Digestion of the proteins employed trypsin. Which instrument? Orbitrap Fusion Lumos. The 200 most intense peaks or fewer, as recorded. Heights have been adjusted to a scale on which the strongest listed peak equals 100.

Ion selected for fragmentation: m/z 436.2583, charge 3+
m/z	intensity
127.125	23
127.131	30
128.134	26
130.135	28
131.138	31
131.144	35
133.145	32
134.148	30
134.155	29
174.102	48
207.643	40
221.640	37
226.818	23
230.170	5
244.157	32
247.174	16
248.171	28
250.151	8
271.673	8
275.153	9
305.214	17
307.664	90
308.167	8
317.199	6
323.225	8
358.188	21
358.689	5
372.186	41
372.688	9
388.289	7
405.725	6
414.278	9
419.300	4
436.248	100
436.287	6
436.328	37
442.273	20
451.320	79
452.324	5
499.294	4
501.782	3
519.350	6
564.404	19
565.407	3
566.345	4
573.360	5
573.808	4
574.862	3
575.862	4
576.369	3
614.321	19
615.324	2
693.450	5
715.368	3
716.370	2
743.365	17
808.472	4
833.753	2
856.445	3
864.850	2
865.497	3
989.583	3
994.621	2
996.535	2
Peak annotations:
451.320,y1 +K(+304.21)
564.404,y2 +L
693.450,y3 +E
614.321,b5
743.365,b6 +E
856.445,b7 +L
715.368,a6
305.214,cleaved tag
127.125,reporter ion
127.131,reporter ion
128.134,reporter ion
130.135,reporter ion
131.138,reporter ion
131.144,reporter ion
133.145,reporter ion
134.148,reporter ion
134.155,reporter ion
452.324,y1 isotope
565.407,y2 isotope
615.324,b5 isotope
716.370,a6 isotope
Potential peptides: {"(+42.01)-M(+15.99)TPLLELK(+304.21)": "very likely"}
Modifications: acetylation on the N-terminus, oxidation on M1 and a TMTpro tag on K8
Monoisotopic mass: 1305.7539 Da
Bond coverage: 3 of 7
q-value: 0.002
Neutral mass: 1305.753 Da